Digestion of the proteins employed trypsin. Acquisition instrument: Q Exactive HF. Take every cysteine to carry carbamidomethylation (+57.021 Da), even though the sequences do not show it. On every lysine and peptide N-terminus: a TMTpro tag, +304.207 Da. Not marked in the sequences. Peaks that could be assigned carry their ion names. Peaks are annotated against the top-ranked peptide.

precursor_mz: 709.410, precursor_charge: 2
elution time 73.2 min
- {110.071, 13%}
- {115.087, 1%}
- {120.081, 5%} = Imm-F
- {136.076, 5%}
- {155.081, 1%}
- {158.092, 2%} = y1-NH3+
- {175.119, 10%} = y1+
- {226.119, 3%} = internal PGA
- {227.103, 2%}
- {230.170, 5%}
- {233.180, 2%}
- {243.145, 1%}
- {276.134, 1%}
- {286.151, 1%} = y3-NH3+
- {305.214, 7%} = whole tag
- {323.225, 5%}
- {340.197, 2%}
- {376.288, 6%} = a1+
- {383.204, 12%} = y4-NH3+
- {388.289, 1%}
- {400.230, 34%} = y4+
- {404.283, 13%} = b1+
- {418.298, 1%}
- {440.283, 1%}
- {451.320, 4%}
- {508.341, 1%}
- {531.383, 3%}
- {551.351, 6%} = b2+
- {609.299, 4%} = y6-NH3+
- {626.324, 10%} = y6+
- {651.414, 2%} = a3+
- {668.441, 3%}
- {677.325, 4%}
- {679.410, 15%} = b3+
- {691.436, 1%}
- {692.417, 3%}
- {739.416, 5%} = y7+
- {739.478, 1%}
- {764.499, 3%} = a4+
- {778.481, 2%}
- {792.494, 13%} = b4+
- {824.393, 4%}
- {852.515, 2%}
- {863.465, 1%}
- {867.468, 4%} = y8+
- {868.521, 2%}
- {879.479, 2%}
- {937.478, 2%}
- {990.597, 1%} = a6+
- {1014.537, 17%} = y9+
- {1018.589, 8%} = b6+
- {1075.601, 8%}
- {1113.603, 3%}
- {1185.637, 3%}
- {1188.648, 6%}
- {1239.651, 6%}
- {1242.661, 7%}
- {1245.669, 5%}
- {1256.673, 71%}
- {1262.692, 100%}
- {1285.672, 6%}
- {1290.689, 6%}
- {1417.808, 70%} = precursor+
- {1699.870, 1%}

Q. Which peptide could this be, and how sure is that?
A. VFQLPEPGAR (99%)

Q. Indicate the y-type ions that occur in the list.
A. y1, y4, y6, y7, y8 and y9.

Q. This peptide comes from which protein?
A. Kelch-like family member 26 (Klhl26, A0ABK0LIM8), residues 356 to 365.